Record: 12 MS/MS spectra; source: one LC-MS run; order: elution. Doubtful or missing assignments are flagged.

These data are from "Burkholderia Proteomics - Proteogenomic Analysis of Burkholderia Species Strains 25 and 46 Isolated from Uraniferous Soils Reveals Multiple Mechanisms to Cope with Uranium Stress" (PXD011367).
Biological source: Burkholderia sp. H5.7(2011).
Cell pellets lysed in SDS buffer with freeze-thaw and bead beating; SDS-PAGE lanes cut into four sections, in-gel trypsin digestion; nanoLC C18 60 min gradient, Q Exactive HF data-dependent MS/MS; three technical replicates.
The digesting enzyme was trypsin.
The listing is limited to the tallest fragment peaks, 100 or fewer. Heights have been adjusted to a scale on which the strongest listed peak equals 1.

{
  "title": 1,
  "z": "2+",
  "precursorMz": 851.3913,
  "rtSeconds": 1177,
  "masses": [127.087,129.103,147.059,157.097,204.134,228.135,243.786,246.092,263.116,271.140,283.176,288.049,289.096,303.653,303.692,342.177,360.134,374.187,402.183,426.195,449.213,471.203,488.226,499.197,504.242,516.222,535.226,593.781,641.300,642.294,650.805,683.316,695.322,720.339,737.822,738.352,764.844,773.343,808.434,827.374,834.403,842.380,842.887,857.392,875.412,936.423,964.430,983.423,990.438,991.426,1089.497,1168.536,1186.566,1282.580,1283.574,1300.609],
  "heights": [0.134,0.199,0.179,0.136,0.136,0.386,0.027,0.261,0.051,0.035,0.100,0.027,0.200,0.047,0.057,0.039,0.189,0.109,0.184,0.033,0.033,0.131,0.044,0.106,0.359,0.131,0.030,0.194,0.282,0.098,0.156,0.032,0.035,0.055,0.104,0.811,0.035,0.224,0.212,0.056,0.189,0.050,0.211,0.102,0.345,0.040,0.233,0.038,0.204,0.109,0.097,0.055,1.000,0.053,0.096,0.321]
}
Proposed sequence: unassigned

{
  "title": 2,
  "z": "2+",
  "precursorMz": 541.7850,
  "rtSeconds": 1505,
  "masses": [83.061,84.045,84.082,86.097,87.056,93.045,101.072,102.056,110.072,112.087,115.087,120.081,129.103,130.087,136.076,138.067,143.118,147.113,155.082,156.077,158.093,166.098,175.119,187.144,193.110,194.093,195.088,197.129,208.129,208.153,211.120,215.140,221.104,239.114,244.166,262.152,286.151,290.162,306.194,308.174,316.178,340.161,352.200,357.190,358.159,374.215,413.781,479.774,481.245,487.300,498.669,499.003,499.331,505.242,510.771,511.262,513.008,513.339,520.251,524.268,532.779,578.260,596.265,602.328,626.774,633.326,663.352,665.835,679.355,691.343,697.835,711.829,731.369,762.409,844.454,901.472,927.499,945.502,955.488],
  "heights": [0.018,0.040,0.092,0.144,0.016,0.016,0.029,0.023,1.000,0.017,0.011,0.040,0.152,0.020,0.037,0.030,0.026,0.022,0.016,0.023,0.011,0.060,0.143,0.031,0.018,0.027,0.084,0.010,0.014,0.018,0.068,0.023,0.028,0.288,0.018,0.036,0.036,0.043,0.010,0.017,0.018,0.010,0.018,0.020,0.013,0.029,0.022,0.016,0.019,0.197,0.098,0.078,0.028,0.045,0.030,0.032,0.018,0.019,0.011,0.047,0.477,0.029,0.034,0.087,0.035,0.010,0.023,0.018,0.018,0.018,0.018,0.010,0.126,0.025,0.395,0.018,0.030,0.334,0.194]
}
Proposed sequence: not identified

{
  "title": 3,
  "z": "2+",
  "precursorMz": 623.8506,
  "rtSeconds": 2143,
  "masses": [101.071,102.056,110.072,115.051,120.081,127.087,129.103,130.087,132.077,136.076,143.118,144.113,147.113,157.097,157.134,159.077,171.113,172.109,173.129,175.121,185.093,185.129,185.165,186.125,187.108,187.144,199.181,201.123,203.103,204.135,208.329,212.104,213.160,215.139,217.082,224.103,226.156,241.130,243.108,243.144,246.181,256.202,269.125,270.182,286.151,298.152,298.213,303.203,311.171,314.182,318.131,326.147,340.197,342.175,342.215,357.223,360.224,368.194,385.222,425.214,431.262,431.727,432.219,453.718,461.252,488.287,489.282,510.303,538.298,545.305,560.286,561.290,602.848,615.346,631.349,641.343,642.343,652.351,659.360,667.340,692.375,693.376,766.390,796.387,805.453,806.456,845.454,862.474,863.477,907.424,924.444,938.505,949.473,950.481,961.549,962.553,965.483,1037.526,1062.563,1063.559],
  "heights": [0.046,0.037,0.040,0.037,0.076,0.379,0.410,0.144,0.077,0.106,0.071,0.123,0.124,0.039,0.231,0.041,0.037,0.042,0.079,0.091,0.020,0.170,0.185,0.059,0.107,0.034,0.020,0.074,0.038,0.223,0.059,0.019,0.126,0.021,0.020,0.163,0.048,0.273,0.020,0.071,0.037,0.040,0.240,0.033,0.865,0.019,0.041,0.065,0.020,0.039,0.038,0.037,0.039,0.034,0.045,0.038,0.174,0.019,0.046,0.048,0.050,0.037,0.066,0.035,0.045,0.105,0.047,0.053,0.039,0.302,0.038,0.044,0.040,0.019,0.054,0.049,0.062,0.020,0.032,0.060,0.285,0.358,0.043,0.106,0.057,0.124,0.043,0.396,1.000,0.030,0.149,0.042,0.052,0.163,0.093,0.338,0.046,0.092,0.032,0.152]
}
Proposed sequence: GGK(+43.01)VGLFGGAGVGK, fairly confident
Peak annotations:
ion	m/z
b_2	115.051
Imm-F	120.081
y_1-H2O	129.103
y_1-NH3	130.087
y_1	147.113
y_2-H2O	186.125
y_2-NH3	187.108
y_2	204.135
int. GGAG	243.108
b_3-NH3	269.125
int. VGL	270.182
b_3	286.151
y_3	303.203
y_4-H2O	342.215
a_4	357.223
y_4	360.224
b_4-NH3	368.194
b_4	385.222
b_5-NH3	425.214
y_5	431.262
y_6	488.287
b_6-NH3	538.298
y_7	545.305
y_8	692.375
y_9	805.453
y_10-NH3	845.454
y_10	862.474
y_11	961.549

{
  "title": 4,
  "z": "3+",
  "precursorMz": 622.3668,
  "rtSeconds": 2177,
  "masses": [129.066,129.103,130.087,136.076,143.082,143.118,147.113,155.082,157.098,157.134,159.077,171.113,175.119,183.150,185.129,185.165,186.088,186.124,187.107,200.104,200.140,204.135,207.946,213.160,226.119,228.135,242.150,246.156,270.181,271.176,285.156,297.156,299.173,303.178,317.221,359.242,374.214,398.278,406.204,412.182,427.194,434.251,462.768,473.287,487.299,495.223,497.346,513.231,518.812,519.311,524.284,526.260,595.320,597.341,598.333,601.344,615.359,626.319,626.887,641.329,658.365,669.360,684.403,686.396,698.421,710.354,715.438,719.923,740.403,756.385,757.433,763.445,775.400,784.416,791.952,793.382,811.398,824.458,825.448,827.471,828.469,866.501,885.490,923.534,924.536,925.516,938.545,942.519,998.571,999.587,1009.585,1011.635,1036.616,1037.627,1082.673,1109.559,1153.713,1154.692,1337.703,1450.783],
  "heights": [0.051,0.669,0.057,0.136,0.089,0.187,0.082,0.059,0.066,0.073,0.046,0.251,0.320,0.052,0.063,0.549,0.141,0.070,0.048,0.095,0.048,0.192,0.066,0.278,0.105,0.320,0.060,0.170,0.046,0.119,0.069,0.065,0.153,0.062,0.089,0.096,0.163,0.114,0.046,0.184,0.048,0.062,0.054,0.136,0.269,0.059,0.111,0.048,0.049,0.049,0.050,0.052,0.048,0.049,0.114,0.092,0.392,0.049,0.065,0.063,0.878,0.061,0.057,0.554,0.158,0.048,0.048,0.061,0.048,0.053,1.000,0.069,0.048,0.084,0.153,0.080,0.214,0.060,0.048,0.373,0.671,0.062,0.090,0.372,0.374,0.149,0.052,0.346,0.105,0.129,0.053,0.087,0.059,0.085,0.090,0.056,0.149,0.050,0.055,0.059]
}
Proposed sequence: KVAVVGSGPAGLAAAQQLAR isolated at M+1, confident
Peak annotations:
ion	m/z
y_1	175.119
int. GPA	226.119
int. AGL	242.150
y_2	246.156
int. VAV	270.181
y_3	359.242
b_4	398.278
y_9-NH3(2+)	462.768
y_4	487.299
b_5	497.346
b_12(2+)	518.812
b_12(2+)+i	519.311
y_5-NH3	598.333
y_5	615.359
y_6	686.396
b_8	698.421
y_7-NH3	740.403
y_7	757.433
y_8	828.469
b_11	923.534
y_9-NH3	924.536
y_10	998.571
b_12	1036.616
b_12+i	1037.627

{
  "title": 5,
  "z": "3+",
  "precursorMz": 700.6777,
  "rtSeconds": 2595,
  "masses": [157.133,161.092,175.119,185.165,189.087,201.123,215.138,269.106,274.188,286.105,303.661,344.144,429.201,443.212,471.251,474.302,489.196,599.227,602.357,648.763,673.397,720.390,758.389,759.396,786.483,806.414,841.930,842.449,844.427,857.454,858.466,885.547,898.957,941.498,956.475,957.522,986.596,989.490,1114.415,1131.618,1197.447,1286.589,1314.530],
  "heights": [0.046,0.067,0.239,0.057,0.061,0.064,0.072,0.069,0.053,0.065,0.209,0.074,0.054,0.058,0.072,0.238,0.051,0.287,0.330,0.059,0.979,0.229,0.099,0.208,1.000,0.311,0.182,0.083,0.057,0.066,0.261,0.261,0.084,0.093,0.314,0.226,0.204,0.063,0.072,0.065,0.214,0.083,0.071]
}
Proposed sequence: TSDNAGDGTTTATVLAQSIVR with a sodium ion in place of a proton (+21.982 Da) (unlocalised), fairly confident
Peak annotations:
ion	m/z
a_2	161.092
y_1	175.119
b_2	189.087
int. TV	201.123
y_2	274.188
b_3-H2O	286.105
y_4	474.302
b_5	489.196
y_5	602.357
y_6	673.397
y_7	786.483
y_16(2+)	806.414
y_17(2+)	841.930
y_8	885.547
y_18(2+)	898.957
y_19(2+)	956.475
y_9	986.596
b_12	1114.415
b_13-H2O	1197.447
b_14	1314.530

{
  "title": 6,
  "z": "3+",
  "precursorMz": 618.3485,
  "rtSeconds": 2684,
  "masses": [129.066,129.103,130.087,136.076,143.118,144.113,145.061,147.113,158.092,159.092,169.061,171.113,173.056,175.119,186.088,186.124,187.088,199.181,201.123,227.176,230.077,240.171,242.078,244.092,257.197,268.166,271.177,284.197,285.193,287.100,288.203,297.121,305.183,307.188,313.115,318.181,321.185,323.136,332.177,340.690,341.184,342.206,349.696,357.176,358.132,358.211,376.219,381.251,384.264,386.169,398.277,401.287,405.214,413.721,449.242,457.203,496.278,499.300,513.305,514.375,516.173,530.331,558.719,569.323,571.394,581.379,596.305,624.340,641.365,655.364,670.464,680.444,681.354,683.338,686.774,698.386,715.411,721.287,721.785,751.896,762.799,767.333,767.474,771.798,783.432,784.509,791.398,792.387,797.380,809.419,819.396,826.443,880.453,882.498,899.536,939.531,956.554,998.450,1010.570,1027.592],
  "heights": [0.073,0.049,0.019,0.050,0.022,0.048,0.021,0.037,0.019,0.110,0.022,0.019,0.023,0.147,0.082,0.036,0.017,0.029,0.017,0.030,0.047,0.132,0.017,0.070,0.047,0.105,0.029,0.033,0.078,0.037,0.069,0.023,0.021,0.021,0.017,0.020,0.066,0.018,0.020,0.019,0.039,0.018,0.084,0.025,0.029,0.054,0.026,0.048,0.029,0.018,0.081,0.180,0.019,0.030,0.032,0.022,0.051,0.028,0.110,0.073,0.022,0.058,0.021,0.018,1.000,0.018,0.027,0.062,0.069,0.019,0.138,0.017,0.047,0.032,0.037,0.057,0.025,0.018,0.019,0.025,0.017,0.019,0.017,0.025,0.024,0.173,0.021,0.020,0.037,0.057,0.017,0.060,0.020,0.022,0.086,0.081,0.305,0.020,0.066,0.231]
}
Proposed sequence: (+43.01)-KLLDQGQAGDNVGILLR, fairly confident
Peak annotations:
ion	m/z
int. AG	129.066
int. GI-CO	143.118
a_1	144.113
int. GD-CO	145.061
y_1-NH3	158.092
int. GI	171.113
int. GD	173.056
y_1	175.119
int. QG	186.088
int. LL-CO	199.181
int. LL	227.176
int. DN	230.077
int. DQ	244.092
a_2	257.197
b_2-NH3	268.166
y_2-NH3	271.177
int. GIL	284.197
b_2	285.193
int. GDN	287.100
y_2	288.203
b_5(2+)	321.185
b_6-H2O(2+)	340.690
b_6-NH3(2+)	341.184
int. LLD	342.206
b_6(2+)	349.696
int. LDQ	357.176
b_3-NH3	381.251
y_3-NH3	384.264
int. GDNV	386.169
b_3	398.277
y_3	401.287
b_7-NH3(2+)	405.214
b_7(2+)	413.721
b_8(2+)	449.242
b_4-NH3	496.278
b_4	513.305
y_4	514.375
y_11-H2O(2+)	569.323
y_5	571.394
b_5-NH3	624.340
b_5	641.365
y_6	670.464
b_6-NH3	681.354
b_6	698.386
y_7-NH3	767.474
y_7	784.509
b_7-NH3	809.419
b_7	826.443
b_8-NH3	880.453
y_8-NH3	882.498
y_8	899.536
y_9-NH3	939.531
y_9	956.554
y_10-NH3	1010.570
y_10	1027.592

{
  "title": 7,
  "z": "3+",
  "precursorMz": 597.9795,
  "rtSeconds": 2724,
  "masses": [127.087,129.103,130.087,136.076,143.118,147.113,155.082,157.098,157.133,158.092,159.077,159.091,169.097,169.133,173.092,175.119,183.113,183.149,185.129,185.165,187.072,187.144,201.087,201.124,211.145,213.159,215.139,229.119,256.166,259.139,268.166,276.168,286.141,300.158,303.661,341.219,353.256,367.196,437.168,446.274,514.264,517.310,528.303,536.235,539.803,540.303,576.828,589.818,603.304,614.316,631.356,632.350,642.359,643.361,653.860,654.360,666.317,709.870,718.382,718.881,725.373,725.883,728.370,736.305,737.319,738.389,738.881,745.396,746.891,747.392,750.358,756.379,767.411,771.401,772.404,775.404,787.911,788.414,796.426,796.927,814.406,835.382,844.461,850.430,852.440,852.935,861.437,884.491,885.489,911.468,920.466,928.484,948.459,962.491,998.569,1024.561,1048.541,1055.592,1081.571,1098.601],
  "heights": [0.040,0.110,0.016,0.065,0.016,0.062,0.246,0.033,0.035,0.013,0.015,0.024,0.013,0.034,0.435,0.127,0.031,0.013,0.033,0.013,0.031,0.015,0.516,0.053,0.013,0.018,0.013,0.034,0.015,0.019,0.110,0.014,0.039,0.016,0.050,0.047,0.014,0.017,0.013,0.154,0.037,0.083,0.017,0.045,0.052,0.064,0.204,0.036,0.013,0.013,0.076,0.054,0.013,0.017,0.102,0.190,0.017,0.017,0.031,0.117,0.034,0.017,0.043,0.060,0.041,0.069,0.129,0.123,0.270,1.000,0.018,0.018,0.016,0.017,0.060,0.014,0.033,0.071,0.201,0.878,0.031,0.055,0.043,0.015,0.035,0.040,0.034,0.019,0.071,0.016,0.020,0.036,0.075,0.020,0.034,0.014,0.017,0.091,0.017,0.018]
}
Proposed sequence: AEVGEIDVLVNNAGITR + a sodium ion in place of a proton (+21.982 Da) (site open), fairly confident
Peak annotations:
ion	m/z
y_1-NH3	158.092
a_2	173.092
y_1	175.119
b_2	201.087
y_2-NH3	259.139
y_2	276.168
int. EVG	286.141
b_3	300.158
int. GEID(+21.98)	437.168
y_4	446.274
y_5	517.310
y_6	631.356
y_12(2+)	653.860
y_13-NH3(2+)	709.870
y_13(2+)	718.382
y_7-NH3	728.370
y_7	745.396
y_14(2+)	746.891
y_15-NH3(2+)	787.911
y_15(2+)	796.426
b_8	835.382
y_8	844.461
y_16-NH3(2+)	852.440
y_16-NH3(2+)+i	852.935
a_9	920.466
b_9	948.459

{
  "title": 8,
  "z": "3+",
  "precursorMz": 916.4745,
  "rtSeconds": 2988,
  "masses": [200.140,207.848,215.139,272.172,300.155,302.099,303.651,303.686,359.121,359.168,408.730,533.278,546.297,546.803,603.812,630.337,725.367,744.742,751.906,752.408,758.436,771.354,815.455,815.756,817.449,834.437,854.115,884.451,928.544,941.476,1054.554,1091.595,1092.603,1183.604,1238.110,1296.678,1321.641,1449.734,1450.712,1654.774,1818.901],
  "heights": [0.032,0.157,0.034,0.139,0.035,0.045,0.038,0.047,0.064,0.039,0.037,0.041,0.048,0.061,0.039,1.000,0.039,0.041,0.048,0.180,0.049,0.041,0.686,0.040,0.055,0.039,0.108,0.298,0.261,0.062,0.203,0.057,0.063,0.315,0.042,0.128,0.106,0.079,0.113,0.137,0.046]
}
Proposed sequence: ADDVDRIVGLELGADDYLGKPFNPR isolated at M+2, confident
Peak annotations:
ion	m/z
y_2	272.172
int. GLE	300.155
b_3	302.099
int. GADD	359.121
y_4	533.278
y_9(2+)	546.297
y_9(2+)+i	546.803
y_10(2+)	603.812
y_5	630.337
y_13(2+)	725.367
y_6	758.436
y_7	815.455
b_8	884.451
y_8	928.544
b_9	941.476
b_10	1054.554
y_9	1091.595
y_9+i	1092.603
b_11	1183.604
b_12	1296.678
y_11	1321.641
y_13	1449.734
b_16	1654.774

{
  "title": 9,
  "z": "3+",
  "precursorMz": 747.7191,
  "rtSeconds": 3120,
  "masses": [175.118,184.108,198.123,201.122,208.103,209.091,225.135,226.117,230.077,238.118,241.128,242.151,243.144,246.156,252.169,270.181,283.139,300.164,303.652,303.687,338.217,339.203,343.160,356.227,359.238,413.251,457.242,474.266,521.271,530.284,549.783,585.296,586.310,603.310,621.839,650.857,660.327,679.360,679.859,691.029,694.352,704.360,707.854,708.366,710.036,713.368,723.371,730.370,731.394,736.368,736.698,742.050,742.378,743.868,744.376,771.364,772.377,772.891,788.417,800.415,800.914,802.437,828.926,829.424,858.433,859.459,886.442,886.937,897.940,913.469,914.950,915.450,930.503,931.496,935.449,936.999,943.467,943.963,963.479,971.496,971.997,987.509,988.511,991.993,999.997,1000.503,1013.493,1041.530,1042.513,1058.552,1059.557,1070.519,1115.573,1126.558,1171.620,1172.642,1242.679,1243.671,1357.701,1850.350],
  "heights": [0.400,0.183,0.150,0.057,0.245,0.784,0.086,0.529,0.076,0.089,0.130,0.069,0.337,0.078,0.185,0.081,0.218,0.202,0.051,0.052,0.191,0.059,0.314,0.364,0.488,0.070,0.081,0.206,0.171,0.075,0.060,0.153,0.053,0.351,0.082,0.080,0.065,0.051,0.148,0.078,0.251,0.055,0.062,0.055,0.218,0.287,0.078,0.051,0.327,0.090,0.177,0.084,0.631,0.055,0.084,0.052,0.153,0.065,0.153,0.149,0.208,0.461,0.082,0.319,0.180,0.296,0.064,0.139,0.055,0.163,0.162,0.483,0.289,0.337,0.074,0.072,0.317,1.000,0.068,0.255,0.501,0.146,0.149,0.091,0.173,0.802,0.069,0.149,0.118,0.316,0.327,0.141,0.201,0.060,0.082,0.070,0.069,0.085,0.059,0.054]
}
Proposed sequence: NKLNDLE(+57.02)DALQQAKEDLAR, tentative; alternatively NKLND(+57.02)LEDALQQAKEDLAR, doubtful
Positional isomers that this scan does not fully resolve.
Peak annotations for the first candidate:
ion	m/z
y_1	175.118
b_2-H2O	225.135
b_2-NH3	226.117
b_2	243.144
y_2	246.156
b_3-H2O	338.217
b_3-NH3	339.203
int. LND	343.160
b_3	356.227
y_3	359.238
y_4-NH3	457.242
y_4	474.266
y_9-NH3(2+)	521.271
b_5	585.296
y_5	603.310
y_11(2+)	621.839
y_12(2+)	679.360
y_6	731.394
parent-NH3(3+)	742.050
y_13(2+)	772.377
y_7	802.437
y_14(2+)	828.926
y_15(2+)	886.442
y_8-NH3	913.469
y_8	930.503
y_16(2+)	943.467
y_17(2+)	999.997
y_9-NH3	1041.530
a_9	1042.513
y_9	1058.552
y_9+i	1059.557
b_9	1070.519
y_10	1171.620
y_11	1242.679
y_12	1357.701

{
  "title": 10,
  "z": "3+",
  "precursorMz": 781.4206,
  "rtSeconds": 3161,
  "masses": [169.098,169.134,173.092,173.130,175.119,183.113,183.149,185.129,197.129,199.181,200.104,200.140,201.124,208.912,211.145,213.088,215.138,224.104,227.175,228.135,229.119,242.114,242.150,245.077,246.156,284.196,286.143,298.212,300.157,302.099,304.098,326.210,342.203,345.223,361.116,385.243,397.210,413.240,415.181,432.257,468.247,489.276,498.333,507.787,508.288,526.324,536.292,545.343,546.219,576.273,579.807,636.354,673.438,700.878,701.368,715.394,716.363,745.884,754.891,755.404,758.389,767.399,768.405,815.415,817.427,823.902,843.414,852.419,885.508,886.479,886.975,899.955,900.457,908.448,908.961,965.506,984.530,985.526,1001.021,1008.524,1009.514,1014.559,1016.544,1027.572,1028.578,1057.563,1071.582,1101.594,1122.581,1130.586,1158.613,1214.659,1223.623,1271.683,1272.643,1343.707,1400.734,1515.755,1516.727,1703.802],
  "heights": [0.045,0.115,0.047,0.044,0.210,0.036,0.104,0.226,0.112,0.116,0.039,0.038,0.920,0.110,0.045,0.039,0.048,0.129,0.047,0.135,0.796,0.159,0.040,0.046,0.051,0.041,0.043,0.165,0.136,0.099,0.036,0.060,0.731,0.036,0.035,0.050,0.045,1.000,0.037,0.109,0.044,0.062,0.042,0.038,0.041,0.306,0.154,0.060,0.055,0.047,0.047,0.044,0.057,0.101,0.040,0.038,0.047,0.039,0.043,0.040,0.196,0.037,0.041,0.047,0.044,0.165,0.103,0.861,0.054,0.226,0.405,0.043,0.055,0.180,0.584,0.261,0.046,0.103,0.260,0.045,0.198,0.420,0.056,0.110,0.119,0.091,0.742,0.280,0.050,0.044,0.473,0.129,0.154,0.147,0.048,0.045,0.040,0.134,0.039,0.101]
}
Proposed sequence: DIIAILGMDELSPE(+57.02)DKLSVAR, doubtful; alternatively DIIAILGMDELSPED(+57.02)KLSVAR, doubtful
Positional isomers that this scan does not fully resolve.
Peak annotations for the first candidate:
ion	m/z
y_1	175.119
int. IA	185.129
int. II-CO	199.181
a_2	201.124
int. II	227.175
b_2	229.119
int. DE	245.077
y_2	246.156
int. ILG	284.196
int. IIA	298.212
int. E(+57.02)D	302.099
int. GMD	304.098
b_3	342.203
y_3	345.223
a_4	385.243
b_4	413.240
y_4	432.257
a_5	498.333
b_5	526.324
y_9(2+)	536.292
y_5	545.343
y_10(2+)	579.807
y_11(2+)	636.354
y_6	673.438
y_12(2+)	700.878
y_13(2+)	758.389
y_14(2+)	823.902
y_15-H2O(2+)	843.414
y_15(2+)	852.419
y_16-H2O(2+)	899.955
y_16-NH3(2+)	900.457
y_16(2+)	908.961
y_17(2+)	965.506
y_18(2+)	1001.021
y_19(2+)	1057.563
y_9	1071.582
y_10	1158.613
y_11	1271.683
y_12	1400.734
y_13	1515.755

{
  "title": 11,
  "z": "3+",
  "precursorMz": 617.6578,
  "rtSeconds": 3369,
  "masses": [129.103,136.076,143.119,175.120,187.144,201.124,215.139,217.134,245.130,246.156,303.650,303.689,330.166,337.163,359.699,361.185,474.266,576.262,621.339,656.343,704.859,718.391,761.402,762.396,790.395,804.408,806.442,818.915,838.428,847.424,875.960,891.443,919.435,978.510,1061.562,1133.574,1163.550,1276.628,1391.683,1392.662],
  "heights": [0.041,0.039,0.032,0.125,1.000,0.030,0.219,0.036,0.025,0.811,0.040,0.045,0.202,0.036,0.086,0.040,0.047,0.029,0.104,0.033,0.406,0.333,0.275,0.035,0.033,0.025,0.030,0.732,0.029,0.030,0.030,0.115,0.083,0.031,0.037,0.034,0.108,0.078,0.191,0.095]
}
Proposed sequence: TLDLPLDTLEPFLDAR plus a sodium ion in place of a proton (+21.982 Da), site not determined, fairly confident
Peak annotations:
ion	m/z
y_1	175.120
a_2	187.144
b_2	215.139
int. PF-CO	217.134
int. PF	245.130
y_2	246.156
b_3	330.166
y_6(2+)	359.699
y_3	361.185
y_4	474.266
y_5	621.339
y_12(2+)	704.859
y_6	718.391
y_13(2+)	761.402
b_7	790.395
y_14(2+)	818.915
y_7	847.424
b_8	891.443
y_9	1061.562
b_10	1133.574
y_12-NH3	1391.683

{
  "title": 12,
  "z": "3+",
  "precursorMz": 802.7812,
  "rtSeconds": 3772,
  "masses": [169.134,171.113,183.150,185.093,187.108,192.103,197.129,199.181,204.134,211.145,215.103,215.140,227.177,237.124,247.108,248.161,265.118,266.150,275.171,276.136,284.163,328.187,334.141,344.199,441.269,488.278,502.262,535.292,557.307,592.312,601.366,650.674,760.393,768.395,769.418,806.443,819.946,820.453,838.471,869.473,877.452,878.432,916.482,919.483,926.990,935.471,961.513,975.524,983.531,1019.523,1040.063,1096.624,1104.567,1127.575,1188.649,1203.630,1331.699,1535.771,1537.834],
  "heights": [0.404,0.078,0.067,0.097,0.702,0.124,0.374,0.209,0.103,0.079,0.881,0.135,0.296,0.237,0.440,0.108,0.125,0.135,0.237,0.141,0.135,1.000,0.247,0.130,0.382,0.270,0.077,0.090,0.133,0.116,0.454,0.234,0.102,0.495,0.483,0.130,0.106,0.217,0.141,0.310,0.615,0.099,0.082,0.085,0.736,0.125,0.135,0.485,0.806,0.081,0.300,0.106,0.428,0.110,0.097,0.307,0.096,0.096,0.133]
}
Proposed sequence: DVLLLDVTPLSLGIETLGGVMTK, carrying a sodium ion in place of a proton (+21.982 Da) at an undetermined site, fairly confident
Peak annotations:
ion	m/z
int. LG	171.113
int. PL-CO	183.150
a_2	187.108
int. TL-H2O	197.129
int. LL-CO	199.181
int. PL	211.145
b_2	215.103
int. TL	215.140
int. LL	227.177
int. IE(+21.98)-H2O	247.108
y_2	248.161
int. IE(+21.98)	265.118
b_3	328.187
y_7-H2O(2+)	344.199
b_4	441.269
y_5	535.292
y_6	592.312
y_15(2+)	769.418
y_8	806.443
y_16(2+)	819.946
y_17(2+)	869.473
y_18(2+)	926.990
y_19(2+)	983.531
y_20(2+)	1040.063
y_21(2+)	1096.624
y_11	1127.575
y_15	1537.834